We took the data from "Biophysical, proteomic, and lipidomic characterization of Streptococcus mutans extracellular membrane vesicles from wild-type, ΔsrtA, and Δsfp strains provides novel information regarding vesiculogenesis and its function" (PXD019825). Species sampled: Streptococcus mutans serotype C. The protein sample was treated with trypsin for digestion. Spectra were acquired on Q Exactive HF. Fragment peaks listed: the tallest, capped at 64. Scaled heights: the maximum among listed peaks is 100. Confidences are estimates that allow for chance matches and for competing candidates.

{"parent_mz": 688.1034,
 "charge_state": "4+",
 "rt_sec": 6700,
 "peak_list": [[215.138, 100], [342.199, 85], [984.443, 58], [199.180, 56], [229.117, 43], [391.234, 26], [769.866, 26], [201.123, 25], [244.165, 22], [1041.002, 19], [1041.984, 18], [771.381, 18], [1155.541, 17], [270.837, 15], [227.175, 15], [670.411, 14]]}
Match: TLLLDLISDLDHNRPENFHDFPK [60%]
Explained peaks: 199.180 [internal-LL-28]; 201.123 [internal-IS]; 215.138 [b2]; 227.175 [internal-LL]; 229.117 [internal-LD]; 244.165 [y2]; 342.199 [internal-LLD]; 391.234 [y3]; 984.443 [y16^2]; 1041.002 [y17^2]